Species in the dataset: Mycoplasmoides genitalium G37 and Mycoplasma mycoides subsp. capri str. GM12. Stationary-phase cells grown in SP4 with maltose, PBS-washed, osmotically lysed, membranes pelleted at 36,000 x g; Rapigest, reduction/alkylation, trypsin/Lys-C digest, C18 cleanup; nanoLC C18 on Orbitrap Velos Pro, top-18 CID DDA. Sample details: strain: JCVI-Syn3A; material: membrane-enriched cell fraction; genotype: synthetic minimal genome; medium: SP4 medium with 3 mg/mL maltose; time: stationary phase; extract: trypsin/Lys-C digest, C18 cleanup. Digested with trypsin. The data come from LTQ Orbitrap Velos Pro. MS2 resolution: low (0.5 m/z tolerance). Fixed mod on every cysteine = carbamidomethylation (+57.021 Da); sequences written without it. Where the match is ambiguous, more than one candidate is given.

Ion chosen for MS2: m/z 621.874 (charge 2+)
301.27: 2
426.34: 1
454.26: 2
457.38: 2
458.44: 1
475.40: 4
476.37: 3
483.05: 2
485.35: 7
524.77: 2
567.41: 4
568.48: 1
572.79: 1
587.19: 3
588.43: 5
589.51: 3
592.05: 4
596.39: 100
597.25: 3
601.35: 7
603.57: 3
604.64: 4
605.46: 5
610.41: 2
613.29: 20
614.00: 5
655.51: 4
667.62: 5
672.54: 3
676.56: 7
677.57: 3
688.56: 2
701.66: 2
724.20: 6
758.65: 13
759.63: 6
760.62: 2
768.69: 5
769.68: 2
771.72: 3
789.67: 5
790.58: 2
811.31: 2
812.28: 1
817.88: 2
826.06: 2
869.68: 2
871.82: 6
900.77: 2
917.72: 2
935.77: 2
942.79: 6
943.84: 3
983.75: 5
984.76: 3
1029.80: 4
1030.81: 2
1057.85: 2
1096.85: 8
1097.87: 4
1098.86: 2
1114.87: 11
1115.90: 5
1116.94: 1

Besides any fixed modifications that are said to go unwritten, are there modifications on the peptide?
No, nothing to report.

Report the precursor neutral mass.
First m/z − 1.00728, then × 2: 1241.733 Da.

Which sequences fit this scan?
KGDAIGLITNLK
Match confidence: secure
Lower-ranked matches: -

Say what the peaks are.
y4 = 475.40, precursor-H2O++ = 613.29, b7 = 655.51, y6 = 701.66, y7 = 758.65, y7 13C = 759.63, b8 = 768.69, b8 13C = 769.68, b9 = 869.68, y8 = 871.82, y9 = 942.79, y9 13C = 943.84, b10 = 983.75, b10 13C = 984.76, y10 = 1057.85, y11 = 1114.87, y11 13C = 1115.90

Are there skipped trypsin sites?
The sequence shows 1: after K1.

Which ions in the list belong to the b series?
b7, b8, b9 and b10.

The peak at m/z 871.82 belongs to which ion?
The ion y8 accounts for m/z 871.82: the last 8 residues (IGLITNLK), charge 1+.

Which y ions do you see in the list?
y4, y6, y7, y8, y9, y10 and y11.